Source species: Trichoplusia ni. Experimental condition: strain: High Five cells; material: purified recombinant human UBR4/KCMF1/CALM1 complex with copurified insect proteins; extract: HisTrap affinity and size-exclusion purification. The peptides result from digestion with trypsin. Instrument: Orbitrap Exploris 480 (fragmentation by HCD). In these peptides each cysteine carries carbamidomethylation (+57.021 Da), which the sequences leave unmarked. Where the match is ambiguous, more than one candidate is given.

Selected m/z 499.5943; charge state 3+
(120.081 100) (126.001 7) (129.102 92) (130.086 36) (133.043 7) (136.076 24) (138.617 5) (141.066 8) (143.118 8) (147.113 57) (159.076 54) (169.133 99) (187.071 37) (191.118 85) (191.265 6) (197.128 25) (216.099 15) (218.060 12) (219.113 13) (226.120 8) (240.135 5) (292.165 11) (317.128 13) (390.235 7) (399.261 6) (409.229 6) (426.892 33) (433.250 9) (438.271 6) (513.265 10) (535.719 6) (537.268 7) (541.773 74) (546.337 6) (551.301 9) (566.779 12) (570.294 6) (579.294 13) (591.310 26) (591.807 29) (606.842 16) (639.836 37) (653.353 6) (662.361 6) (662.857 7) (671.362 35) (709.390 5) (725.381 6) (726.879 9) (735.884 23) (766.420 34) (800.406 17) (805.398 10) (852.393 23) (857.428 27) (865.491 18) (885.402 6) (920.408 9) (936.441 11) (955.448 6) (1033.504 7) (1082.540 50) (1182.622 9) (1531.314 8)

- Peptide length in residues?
  Peptide length = 14 residues.

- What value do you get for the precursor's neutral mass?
  1495.761 Da, found by subtracting 1.00728 from the m/z and multiplying the difference by 3.

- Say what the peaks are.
  * 147.113 = y1+ +K
* 390.235 = y4+ +TAA
* 546.337 = y5+ +R
* 766.420 = y7+ +GY
* 865.491 = y8+ +V
* 433.250 = y8++
* 513.265 = y9++ +C
* 1082.540 = y10+ +G
* 541.773 = y10++
* 591.310 = y11++ +V
* 639.836 = y12++ +P
* 426.892 = y12+++
* 219.113 = b2+ +AF
* 129.102 = y1-H2O+
* 130.086 = y1-NH3+
* 191.118 = a2+
* 169.133 = internal PV-CO
* 197.128 = internal PV
* 218.060 = internal GC
* 317.128 = internal VGC
* 120.081 = imm F
* 133.043 = imm C(cam)
* 136.076 = imm Y
* 591.807 = y11++ iso1

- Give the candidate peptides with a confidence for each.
  AFPVGCVGYRTAAK
Posterior probability: 99%